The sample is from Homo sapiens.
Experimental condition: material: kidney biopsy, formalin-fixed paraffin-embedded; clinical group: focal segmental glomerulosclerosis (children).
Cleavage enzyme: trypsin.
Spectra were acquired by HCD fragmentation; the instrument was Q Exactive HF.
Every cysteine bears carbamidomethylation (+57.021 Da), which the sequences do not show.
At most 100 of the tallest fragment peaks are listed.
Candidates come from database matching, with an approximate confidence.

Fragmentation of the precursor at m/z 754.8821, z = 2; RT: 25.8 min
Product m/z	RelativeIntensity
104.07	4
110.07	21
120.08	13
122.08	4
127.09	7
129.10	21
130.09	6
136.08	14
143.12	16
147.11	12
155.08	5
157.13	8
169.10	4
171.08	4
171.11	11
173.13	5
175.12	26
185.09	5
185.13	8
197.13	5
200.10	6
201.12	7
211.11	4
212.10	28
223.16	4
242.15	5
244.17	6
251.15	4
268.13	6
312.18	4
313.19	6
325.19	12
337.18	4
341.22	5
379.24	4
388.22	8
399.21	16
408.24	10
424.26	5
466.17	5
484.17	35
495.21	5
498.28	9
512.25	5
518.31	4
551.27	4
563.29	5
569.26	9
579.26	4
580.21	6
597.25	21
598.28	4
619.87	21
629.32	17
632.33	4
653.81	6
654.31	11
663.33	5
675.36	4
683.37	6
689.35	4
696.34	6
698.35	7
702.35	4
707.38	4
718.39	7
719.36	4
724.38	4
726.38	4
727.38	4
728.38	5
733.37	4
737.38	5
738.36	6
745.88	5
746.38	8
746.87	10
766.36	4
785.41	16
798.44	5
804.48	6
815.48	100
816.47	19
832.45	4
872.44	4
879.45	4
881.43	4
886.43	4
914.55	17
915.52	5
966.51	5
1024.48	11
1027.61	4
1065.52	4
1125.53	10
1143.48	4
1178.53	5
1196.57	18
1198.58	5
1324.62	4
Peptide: LAQAN[Ammonia-loss]GWGVMVSHR, 0.70
Precursor neutral mass: 1507.750 Da
Peaks accounted for:
175.12  y1
312.18  y2
399.21  y3
498.28  y4
629.32  y5
728.38  y6
785.41  y7
1125.53  y10
1196.57  y11
1324.62  y12
185.13  b2
313.19  b3
653.81  y12-H2O^2+
654.31  y12-NH3^2+
157.13  a2
110.07  imm H